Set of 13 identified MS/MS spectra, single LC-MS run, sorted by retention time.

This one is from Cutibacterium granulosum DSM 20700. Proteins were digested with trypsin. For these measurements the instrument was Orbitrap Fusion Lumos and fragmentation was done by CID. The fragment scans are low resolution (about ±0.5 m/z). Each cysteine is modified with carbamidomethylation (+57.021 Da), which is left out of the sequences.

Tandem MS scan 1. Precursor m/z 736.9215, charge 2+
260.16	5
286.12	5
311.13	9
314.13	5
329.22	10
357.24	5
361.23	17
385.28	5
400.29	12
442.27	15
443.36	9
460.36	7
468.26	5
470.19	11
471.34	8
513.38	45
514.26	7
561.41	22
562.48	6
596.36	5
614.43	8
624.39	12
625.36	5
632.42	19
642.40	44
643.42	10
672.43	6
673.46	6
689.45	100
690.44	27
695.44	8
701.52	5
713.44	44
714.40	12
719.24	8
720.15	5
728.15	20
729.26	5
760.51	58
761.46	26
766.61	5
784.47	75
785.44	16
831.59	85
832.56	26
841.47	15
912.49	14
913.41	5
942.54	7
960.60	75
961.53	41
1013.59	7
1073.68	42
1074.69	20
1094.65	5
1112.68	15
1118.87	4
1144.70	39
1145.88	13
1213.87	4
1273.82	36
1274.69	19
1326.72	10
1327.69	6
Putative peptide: AKEALEAAGATVTLK (secure)
Mods: none
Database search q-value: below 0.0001
Peak assignments: y2 260.16, y3 361.23, y4 460.36, y5 561.41, y6 632.42, y7 689.45, y8 760.51, y9 831.59, y10 960.60, y11 1073.68, y12 1144.70, y13 1273.82, y14^2+ 701.52, b3 329.22, b4 400.29, b5 513.38, b6 642.40, b7 713.44, b7^2+ 357.24, b8 784.47, b9 841.47, b10 912.49, b11 1013.59, b12 1112.68, b13 1213.87, b14 1326.72, y4-18 442.27, y7-17 672.43, y10-18 942.54, b3-18 311.13, b6-18 624.39, b7-18 695.44, b8-18 766.61, b12-18 1094.65, a6 or y6-18 614.43, precursor-18^2+ 728.15, b5 13C 514.26, y5 13C 562.48, b6 13C 643.42, y7 13C 690.44, b7 13C 714.40, y8 13C 761.46, b8 13C 785.44, y9 13C 832.56, b10 13C 913.41, y10 13C 961.53, y11 13C 1074.69, y12 13C 1145.88, y13 13C 1274.69, b14 13C 1327.69

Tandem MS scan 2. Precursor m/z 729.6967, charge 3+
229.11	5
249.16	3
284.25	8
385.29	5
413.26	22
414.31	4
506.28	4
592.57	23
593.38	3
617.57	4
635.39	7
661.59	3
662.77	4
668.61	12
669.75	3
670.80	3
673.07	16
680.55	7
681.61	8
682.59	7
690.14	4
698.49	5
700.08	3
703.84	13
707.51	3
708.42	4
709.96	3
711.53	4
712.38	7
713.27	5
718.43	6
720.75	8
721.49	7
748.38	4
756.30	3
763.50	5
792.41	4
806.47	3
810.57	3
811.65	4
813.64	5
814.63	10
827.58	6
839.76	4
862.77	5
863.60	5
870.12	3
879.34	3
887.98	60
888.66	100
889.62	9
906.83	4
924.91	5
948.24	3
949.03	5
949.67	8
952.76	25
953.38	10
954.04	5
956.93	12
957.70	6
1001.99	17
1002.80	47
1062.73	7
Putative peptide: AIVEPGGSIRDDQTIEACQK (secure)
Mods: only the fixed ones
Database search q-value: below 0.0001
Peak assignments: y4 506.28, y5 635.39, y6 748.38, y16^2+ 887.98, y16^3+ 592.57, y17^2+ 952.76, y18^2+ 1001.99, y18^3+ 668.61, b3 284.25, b4 413.26, b14^2+ 720.75, b18^2+ 956.93, b9-18 806.47, b4 13C 414.31

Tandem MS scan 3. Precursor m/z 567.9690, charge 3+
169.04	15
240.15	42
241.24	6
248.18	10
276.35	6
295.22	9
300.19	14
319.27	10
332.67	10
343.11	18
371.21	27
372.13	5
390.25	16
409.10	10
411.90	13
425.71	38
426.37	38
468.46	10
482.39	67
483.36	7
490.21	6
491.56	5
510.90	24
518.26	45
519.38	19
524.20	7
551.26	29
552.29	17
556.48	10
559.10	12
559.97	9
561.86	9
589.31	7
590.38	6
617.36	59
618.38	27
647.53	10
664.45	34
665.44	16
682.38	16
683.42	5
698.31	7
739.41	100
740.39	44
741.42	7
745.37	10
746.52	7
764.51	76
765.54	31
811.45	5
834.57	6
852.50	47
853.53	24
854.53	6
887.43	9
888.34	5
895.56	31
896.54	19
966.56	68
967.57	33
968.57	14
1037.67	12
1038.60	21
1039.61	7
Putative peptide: RVGTHLWLGGTDAYR (secure)
Mods: none
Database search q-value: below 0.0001
Peak assignments: y4 524.20, y6 682.38, y7 739.41, y8 852.50, y9 1038.60, b5 551.26, b5^2+ 276.35, b6 664.45, b7^2+ 425.71, b8^2+ 482.39, b12^2+ 647.53, b14^2+ 764.51, b3-18 295.22, b9^2+ or y9-18^2+ 510.90, b6 13C 665.44, y6 13C 683.42, y7 13C 740.39, y8 13C 853.53, y9 13C 1039.61

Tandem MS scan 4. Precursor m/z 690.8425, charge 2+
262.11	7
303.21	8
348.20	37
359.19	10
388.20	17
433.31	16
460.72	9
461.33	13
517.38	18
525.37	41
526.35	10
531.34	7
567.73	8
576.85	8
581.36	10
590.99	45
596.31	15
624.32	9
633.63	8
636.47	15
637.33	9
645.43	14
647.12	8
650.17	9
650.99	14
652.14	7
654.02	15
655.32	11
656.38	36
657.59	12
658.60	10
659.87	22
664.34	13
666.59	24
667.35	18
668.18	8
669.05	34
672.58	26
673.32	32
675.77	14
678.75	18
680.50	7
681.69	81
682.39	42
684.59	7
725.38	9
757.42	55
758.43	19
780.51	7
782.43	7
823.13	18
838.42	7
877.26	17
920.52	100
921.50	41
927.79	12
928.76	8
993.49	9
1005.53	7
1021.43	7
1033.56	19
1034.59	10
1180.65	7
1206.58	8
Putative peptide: AEFIYTMHNVR (secure)
Mods: none
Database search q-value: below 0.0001
Peak assignments: y3 388.20, y4 525.37, y5 656.38, y6 757.42, y7 920.52, y7^2+ 460.72, y8 1033.56, y8^2+ 517.38, y9 1180.65, y9^2+ 590.99, y10^2+ 655.32, b3 348.20, b4 461.33, b5 624.32, b6 725.38, b8 993.49, b10 1206.58, b7-18 838.42, a4 433.31, a5 596.31, precursor-18^2+ 681.69, y4 13C 526.35, y6 13C 758.43, y7 13C 921.50, y8 13C 1034.59

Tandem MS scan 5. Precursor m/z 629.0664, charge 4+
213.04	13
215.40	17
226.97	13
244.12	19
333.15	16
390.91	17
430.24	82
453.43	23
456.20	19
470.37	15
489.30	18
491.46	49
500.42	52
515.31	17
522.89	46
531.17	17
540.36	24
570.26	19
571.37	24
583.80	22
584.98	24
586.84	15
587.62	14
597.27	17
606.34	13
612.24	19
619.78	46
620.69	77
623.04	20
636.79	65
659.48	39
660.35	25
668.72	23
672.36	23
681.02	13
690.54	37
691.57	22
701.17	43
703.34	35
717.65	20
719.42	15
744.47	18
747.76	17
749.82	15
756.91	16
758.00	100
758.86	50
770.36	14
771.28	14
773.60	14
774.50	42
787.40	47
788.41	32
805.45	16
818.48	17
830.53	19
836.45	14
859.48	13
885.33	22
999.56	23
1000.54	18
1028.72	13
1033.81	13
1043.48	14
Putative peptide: LHLVVHSTGDLVENPDQDNPSAR (probable)
Mods: none
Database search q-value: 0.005
Peak assignments: y3 333.15, y4 430.24, y6 659.48, y7 787.40, y9 999.56, y9^2+ 500.42, y20^3+ 717.65, b11^2+ 586.84, b12^2+ 636.79, b13^2+ 701.17, b14^2+ 758.00, y7-17 770.36, y9 13C 1000.54

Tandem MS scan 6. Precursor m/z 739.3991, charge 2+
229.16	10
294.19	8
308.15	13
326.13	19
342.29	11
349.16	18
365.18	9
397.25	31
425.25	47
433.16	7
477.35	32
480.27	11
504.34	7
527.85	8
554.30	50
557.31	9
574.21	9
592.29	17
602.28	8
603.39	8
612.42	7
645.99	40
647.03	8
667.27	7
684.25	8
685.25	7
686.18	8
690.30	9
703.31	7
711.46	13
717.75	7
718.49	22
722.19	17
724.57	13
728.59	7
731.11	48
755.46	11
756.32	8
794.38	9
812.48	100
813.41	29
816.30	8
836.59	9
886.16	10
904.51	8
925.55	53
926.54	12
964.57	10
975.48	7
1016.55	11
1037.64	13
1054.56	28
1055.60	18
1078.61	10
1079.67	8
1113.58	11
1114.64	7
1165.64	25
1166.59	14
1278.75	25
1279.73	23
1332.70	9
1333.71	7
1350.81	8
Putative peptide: AKLSNEELLDAFK (probable)
Mods: none
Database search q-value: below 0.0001
Peak assignments: y2 294.19, y3 365.18, y4 480.27, y8 964.57, y9 1078.61, y10 1165.64, y11 1278.75, b10 1113.58, b10^2+ 557.31, b7-17 755.46, y9 13C 1079.67, b10 13C 1114.64, y11 13C 1279.73

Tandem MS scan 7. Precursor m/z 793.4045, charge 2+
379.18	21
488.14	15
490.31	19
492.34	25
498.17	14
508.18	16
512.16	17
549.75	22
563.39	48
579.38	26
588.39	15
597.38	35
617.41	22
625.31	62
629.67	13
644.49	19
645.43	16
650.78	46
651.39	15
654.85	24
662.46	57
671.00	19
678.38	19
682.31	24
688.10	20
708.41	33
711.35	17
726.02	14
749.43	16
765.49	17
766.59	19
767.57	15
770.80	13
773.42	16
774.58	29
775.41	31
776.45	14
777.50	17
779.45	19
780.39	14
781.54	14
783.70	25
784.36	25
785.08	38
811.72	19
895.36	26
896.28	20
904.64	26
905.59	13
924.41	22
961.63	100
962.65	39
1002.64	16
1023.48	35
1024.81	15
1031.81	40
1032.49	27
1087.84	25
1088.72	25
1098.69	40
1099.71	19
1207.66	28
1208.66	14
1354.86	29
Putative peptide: VADSDHGIEVALFGR (secure)
Mods: none
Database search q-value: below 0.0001
Peak assignments: y3 379.18, y4 492.34, y5 563.39, y6 662.46, y8 904.64, y9 961.63, y10 1098.69, y12^2+ 650.78, y13^2+ 708.41, b5 488.14, b6 625.31, b7 682.31, b9 924.41, b10 1023.48, b12 1207.66, b13 1354.86, y6-18 644.49, b8-18 777.50, precursor-18^2+ 784.36, y8 13C 905.59, y9 13C 962.65, y10 13C 1099.71, b12 13C 1208.66

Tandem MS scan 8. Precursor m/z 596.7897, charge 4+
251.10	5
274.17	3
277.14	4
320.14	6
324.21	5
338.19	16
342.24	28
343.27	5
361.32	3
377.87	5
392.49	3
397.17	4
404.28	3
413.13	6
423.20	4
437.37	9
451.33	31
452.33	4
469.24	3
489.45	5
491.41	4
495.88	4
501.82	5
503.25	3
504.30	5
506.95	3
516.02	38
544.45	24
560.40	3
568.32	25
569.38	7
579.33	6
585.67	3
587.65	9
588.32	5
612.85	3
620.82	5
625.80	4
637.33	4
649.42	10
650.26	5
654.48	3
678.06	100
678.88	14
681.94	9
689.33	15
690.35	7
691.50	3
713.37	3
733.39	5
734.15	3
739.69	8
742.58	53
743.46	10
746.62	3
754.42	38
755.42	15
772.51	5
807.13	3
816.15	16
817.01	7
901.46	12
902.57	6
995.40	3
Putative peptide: KNVPEWFEGGQMPLHMQMPK (secure)
Mods: none
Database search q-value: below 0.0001
Peak assignments: y4 503.25, y10^2+ 620.82, y12^2+ 678.06, y13^2+ 742.58, y14^2+ 816.15, y17^3+ 681.94, b3 342.24, b5 568.32, b6 754.42, b7 901.46, b7^2+ 451.33, b8^2+ 516.02, b3-18 324.21, b9^2+ or y14^3+ 544.45, y11^2+ or y16^3+ 649.42, b5 13C 569.38, b6 13C 755.42, b7 13C 902.57

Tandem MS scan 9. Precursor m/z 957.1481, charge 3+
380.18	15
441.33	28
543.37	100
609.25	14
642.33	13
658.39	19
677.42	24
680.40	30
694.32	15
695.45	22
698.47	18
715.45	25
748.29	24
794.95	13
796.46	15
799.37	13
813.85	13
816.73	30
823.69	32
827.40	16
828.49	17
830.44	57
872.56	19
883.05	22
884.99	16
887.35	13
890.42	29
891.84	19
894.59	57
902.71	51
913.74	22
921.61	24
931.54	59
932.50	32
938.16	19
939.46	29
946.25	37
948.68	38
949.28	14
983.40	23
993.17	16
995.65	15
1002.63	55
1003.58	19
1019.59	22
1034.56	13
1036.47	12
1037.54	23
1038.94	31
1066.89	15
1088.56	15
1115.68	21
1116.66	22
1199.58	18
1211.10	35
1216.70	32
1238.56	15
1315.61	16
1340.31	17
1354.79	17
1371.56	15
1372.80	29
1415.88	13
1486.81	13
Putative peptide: EHIAATATISAGDPSVGETIAEAMDKVGK (probable)
Mods: none
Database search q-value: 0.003
Peak assignments: y6 677.42, y7 748.29, y9 948.68, y16^2+ 816.73, y18^2+ 902.71, y19^2+ 938.16, b3 380.18, b7 694.32, b10 995.65, b13 1238.56, y9-17 931.54, b25-18^2+ 1211.10, y9-17 13C 932.50

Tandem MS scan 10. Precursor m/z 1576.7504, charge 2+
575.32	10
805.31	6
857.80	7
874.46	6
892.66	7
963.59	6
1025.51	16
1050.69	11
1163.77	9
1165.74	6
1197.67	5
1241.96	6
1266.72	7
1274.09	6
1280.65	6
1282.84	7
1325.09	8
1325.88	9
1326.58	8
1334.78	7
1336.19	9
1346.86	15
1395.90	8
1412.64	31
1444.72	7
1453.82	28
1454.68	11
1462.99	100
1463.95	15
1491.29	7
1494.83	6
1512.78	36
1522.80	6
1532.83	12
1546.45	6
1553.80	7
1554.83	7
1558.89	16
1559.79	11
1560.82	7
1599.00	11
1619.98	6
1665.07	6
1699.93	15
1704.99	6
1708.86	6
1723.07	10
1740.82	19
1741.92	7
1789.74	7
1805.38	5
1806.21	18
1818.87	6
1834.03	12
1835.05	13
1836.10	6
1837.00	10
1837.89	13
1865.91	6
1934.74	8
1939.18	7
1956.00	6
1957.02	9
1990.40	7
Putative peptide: IDPTTGQSLGGTSTHTWSGAFSASMVEIGEK (probable)
Mods: none
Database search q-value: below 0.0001
Peak assignments: y5 575.32, y8 892.66, y9 963.59, y10 1050.69, y13 1325.88, y14 1412.64, y15 1599.00, y16 1699.93, y17 1837.00, y29^2+ 1462.99, b15 1453.82, b17 1740.82, b20 1956.00, y8-18 874.46, y14-17 1395.90, y17-18 1818.87, b17-18 1723.07, b20-17 1939.18, b15 13C 1454.68, b17 13C 1741.92, y17 13C 1837.89, b20 13C 1957.02

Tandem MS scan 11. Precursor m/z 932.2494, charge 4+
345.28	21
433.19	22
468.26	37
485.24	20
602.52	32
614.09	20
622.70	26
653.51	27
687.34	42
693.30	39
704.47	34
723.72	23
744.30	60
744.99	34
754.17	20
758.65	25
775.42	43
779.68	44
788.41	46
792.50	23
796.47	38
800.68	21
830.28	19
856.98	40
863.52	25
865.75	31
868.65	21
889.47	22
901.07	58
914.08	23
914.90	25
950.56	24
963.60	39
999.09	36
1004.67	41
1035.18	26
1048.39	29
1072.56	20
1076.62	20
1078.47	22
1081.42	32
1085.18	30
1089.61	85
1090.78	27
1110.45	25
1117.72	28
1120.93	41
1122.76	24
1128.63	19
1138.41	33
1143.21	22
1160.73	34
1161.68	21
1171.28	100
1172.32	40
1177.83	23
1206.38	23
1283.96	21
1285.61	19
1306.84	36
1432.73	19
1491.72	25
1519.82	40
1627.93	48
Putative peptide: SQVGIVIVSHSHELATAAVDLVAQMVSEETRPPVR (probable)
Mods: none
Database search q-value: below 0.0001
Peak assignments: y4 468.26, y16^2+ 914.08, y17^2+ 963.60, y18^2+ 999.09, y20^2+ 1085.18, y20^3+ 723.72, y21^2+ 1120.93, y29^3+ 1048.39, y30^3+ 1081.42, y33^3+ 1171.28, b5 485.24, b8 796.47, b12^2+ 622.70, b13^2+ 687.34, b14^2+ 744.30, b15^2+ 779.68, b16^2+ 830.28, b17^2+ 865.75, b18^2+ 901.07, b19^2+ 950.56, b11-18 1089.61, b11-18 13C 1090.78

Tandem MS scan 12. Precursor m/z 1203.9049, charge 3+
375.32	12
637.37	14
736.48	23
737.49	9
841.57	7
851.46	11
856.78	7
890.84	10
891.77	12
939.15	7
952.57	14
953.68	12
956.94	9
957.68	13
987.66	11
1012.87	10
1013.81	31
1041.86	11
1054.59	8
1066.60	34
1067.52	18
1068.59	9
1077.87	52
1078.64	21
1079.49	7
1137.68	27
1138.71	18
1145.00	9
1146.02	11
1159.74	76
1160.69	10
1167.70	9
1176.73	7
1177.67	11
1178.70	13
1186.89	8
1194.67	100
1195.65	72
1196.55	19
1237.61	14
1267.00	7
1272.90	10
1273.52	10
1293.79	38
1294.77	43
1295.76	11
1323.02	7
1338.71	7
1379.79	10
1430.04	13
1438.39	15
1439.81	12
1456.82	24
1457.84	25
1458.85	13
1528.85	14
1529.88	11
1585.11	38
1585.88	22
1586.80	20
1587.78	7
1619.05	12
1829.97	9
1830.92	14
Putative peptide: LDDVPVDDVQRFEHDMLEYVGANTDVFDSIR (probable)
Mods: none
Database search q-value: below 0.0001
Peak assignments: y3 375.32, y5 637.37, y6 736.48, y8 952.57, y9 1066.60, y10 1137.68, y11 1194.67, y12 1293.79, y13 1456.82, y14 1585.88, y16 1829.97, y18^2+ 1041.86, b13 1528.85, b15^2+ 890.84, b18^2+ 1077.87, b22^2+ 1272.90, b30^3+ 1146.02, y11-18 1176.73, y11-17 1177.67, y13-17 1439.81, y7 or b8-18 851.46, y6 13C 737.49, y9 13C 1067.52, y10 13C 1138.71, y11 13C 1195.65, y13 13C 1457.84, b13 13C 1529.88, y14 13C 1586.80

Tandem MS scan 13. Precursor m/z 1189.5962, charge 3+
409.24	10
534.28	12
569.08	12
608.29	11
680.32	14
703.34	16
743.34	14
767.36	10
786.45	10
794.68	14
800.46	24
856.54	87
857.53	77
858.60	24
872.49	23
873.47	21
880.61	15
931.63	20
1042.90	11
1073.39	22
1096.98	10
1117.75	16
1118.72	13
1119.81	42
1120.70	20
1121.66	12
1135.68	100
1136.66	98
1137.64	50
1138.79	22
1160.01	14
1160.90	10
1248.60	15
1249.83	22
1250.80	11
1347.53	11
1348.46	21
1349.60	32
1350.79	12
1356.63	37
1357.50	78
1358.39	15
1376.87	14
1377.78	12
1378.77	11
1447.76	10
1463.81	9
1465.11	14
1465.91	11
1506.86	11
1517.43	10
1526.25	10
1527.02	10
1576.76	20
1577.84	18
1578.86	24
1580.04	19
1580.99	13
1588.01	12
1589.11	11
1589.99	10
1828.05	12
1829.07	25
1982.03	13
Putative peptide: GIMTDPQLPYFLQWDSSPELLPSALSGTISM[Oxidation]R (probable)
Mods: oxidation on M31
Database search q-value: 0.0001
Peak assignments: y3 409.24, y6 680.32, y7 767.36, y8 880.61, y11 1135.68, y12 1248.60, y15 1588.01, y15^2+ 794.68, y24^2+ 1356.63, b7 743.34, b8 856.54, b12 1376.87, b20^2+ 1160.01, b27-18^2+ 1463.81, b12 13C 1377.78, y15 13C 1589.11